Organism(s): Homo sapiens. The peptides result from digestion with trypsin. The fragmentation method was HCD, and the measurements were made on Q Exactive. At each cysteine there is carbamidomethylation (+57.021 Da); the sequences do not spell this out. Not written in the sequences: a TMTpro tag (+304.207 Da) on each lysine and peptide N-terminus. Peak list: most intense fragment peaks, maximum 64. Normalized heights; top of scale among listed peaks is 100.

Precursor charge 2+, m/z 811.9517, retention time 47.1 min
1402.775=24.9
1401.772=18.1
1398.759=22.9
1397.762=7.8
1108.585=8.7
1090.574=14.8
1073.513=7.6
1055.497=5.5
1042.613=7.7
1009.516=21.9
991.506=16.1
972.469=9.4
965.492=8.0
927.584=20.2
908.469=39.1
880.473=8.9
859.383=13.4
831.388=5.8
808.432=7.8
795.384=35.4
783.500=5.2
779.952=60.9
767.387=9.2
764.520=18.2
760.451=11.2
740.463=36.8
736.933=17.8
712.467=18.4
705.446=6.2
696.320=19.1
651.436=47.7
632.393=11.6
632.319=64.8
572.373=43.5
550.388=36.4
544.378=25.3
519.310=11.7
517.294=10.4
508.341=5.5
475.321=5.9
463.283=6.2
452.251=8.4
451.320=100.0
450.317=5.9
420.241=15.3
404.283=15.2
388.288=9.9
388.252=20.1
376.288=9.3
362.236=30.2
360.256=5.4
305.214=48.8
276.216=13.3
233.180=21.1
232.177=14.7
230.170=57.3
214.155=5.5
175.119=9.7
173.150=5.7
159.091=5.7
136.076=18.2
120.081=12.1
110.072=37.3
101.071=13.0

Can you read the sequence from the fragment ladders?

From precursor m/z 811.9517 and charge 2+, the neutral mass comes to 1621.889 Da.

y ladder as read from the C-terminus, with water plus a proton (19.018) as the base:
y1 451.320: +432.302 = K(+304.21)
y2 550.388: +99.068 = V
y3 651.436: +101.048 = T
y4 764.520: +113.084 = L/I
y5 927.584: +163.064 = Y
y6 1042.613: +115.029 = D
The gap from the last y ion to the whole peptide (MH+) is 580.28, which corresponds to tentatively E + M(+15.99), after taking off the terminal +304.21, order unknown

b fragments, read from the N-terminus, starting with one proton (1.007):
b1 452.251: +451.244 = M(+15.99) with the terminal +304.21
b3 696.320: +244.069 = tentatively D + E, or M(+15.99) + P, order unknown
b4 859.383: +163.063 = Y
b5 972.469: +113.086 = L/I
b6 1073.513: +101.044 = T
Spacing between the final b ion and MH+ minus water: 531.37 = tentatively K(+304.21) + V, order unknown

The complement of y 1042.613 lies 129.04 from b 452.251: E

Matched peptide: M[Oxidation]EDYLTVK. Calculated mass: 1621.888 Da. Telling L from I takes more than these masses.

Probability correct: 0.99
Peak identities: y1 +K at 451.320, y2 +V at 550.388, y3 +T at 651.436, y4 +L at 764.520, y5 +Y at 927.584, y6 +D at 1042.613, b1 +M[Oxidation] at 452.251, b3 +ED at 696.320, b4 +Y at 859.383, b5 +L at 972.469, b6 +T at 1073.513, b2-CH4SO at 517.294, b3-CH4SO at 632.319, b4-CH4SO at 795.384, b5-CH4SO at 908.469, b6-CH4SO at 1009.516, b6-H2O at 1055.497, b7-CH4SO at 1108.585, a4 at 831.388, precursor-CH4SO++ at 779.952, Y immonium at 136.076, intact tag at 305.214